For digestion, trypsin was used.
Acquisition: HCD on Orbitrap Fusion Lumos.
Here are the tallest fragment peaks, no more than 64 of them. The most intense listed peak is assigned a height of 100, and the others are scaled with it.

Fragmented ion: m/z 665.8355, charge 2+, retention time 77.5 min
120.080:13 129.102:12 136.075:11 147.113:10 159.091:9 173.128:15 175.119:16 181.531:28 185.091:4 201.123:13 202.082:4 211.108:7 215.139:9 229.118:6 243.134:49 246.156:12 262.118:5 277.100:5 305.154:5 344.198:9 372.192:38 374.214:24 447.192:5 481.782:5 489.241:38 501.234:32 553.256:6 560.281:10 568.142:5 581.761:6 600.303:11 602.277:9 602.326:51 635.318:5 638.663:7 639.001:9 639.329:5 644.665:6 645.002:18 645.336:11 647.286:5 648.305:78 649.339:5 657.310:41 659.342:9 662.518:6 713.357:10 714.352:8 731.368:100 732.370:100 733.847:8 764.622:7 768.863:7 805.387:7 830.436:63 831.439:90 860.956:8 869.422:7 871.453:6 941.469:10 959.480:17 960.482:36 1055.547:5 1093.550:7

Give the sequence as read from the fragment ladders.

Precursor m/z = 665.8355, charge = 2+, neutral mass = 1329.656 Da.

y series (read from the C-terminus; start 19.018, water plus a proton):
y1 175.119: +156.101 = R
y2 246.156: +71.037 = A
y3 374.214: +128.058 = Q
y4 489.241: +115.027 = D
y5 602.326: +113.085 = L/I
y6 731.368: +129.042 = E
y7 830.436: +99.068 = V
y8 959.480: +129.044 = E
MH+ exceeds the last y ion by 371.18, corresponding to residues left unassigned

From the N-terminus, the b series, with one proton (1.007) as its origin:
b(n) 372.192: +371.185 = residues left unassigned
b(n) 501.234: +129.042 = E
b(n) 600.303: +99.069 = V

Putting the steps together: (371.185 Da)EVELDQAR. This is not a full sequence. Mass does not tell L from I, so L stands for either.

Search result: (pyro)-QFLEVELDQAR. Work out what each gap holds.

(pyro)-QFL accounts for the 371.185 gap (calc. 371.185).
The whole peptide comes to 1329.656 Da, against 1329.656 measured.

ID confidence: secure
Peaks accounted for:
- 120.08: imm. F
- 175.12: y1
- 201.12: internal-EV-CO
- 211.11: internal-EV-H2O
- 215.14: internal-LE-CO
- 229.12: internal-EV
- 243.13: internal-LE
- 246.16: y2
- 344.20: a3
- 372.19: b3
- 374.21: y3
- 489.24: y4
- 501.23: b4
- 600.30: b5
- 602.33: y5
- 713.36: y6-H2O
- 731.37: y6
- 830.44: y7
- 941.47: y8-H2O
- 959.48: y8